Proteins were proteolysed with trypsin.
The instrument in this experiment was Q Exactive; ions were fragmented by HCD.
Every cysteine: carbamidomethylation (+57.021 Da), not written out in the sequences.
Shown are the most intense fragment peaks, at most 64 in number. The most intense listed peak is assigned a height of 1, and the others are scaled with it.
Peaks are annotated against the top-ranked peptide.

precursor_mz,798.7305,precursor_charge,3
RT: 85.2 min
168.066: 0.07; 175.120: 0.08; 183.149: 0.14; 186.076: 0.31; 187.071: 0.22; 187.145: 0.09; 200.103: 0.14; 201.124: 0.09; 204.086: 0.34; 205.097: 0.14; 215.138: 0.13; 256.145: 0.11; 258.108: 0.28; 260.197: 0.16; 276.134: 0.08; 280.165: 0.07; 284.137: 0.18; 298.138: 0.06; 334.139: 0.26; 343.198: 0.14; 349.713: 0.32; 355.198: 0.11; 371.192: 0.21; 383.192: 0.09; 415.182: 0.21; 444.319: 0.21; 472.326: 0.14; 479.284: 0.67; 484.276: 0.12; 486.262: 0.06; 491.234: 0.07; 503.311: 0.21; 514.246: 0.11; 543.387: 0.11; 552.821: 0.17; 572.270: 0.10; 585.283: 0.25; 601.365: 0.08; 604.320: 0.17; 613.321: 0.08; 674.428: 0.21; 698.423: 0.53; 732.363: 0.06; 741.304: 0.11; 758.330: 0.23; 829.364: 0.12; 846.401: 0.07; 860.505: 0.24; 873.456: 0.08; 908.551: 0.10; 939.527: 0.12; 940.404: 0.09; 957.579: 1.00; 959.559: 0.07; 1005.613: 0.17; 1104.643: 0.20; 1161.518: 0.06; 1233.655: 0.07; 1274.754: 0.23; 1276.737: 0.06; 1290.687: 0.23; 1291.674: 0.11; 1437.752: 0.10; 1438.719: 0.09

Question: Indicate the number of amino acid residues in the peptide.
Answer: The peptide is 22 residues long.

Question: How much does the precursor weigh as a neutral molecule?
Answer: Neutral mass = 3 × (m/z − 1.00728) = 2393.170 Da.

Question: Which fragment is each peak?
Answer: {"260.197": "y(2)", "187.145": "y(3)²⁺", "444.319": "y(4)", "543.387": "y(5)", "674.428": "y(6)", "860.505": "y(7)", "479.284": "y(8)²⁺", "1104.643": "y(9)", "552.821": "y(9)²⁺", "1233.655": "y(10)", "1290.687": "y(11)", "1437.752": "y(12)", "215.138": "b(2)", "343.198": "b(4)", "572.270": "b(6)", "758.330": "b(8)", "829.364": "b(9)", "1161.518": "b(12)", "741.304": "b(8)-NH3", "940.404": "b(10)-NH3", "258.108": "int GEA", "334.139": "int FGE", "415.182": "int PWM", "514.246": "int PWMV", "585.283": "int PWMVA"}

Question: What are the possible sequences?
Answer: ITGANDGEAQFGEFPWMVAILK
Confidence: 99%

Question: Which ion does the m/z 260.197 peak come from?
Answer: For m/z 260.197, the assignment is y(2): the last 2 residues (LK), charge 1+.

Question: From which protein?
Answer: Phenoloxidase-activating factor 2 (PSYICH_LOCUS8850, A0A9P0GAW6), residues 148 to 169.

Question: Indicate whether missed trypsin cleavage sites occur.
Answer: It has none.

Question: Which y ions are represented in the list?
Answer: y2, y3, y4, y5, y6, y7, y8, y9, y10, y11 and y12.